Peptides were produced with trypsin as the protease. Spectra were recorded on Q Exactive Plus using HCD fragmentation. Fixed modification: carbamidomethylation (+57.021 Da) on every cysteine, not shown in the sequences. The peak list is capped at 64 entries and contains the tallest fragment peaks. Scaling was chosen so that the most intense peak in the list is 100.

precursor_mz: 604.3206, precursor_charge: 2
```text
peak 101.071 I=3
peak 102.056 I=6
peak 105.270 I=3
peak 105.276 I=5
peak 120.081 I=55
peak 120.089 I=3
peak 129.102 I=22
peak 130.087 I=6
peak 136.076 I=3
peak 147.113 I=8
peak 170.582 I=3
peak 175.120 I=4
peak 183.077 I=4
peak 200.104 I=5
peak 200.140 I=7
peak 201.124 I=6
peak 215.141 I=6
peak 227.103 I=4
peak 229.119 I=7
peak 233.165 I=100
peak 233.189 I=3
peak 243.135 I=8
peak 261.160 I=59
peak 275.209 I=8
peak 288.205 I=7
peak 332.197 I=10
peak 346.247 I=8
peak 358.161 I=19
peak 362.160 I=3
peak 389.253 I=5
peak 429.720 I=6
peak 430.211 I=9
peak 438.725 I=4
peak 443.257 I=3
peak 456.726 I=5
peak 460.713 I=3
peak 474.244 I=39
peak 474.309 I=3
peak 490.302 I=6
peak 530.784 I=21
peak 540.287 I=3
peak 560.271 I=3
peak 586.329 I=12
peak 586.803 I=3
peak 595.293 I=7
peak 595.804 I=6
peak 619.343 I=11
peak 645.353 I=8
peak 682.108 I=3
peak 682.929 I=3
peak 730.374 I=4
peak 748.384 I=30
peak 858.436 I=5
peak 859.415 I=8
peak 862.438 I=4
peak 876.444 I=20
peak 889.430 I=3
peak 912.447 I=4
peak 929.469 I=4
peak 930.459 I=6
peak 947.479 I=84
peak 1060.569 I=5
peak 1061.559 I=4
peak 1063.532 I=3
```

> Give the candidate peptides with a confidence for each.
FLAQEETNKK
Estimated confidence: 99%
Could also be: n/a

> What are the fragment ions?
  147.113 y1 +K
  275.209 y2 +K
  389.253 y3 +N
  490.302 y4 +T
  619.343 y5 +E
  748.384 y6 +E
  876.444 y7 +Q
  438.725 y7^2
  947.479 y8 +A
  474.244 y8^2
  1060.569 y9 +L
  530.784 y9^2
  261.160 b2 +FL
  332.197 b3 +A
  129.102 y1-18
  130.087 y1-17
  730.374 y6-18
  858.436 y7-18
  859.415 y7-17
  429.720 y7-18^2
  430.211 y7-17^2
  929.469 y8-18
  930.459 y8-17
  233.165 a2
  595.804 prec-17^2
  200.104 internal AQ
  101.071 immonium Q
  102.056 immonium E
  120.081 immonium F

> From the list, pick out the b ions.
b2 and b3.

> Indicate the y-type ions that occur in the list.
y1, y2, y3, y4, y5, y6, y7, y8 and y9.

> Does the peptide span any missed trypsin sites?
Total missed: 1 (after K9).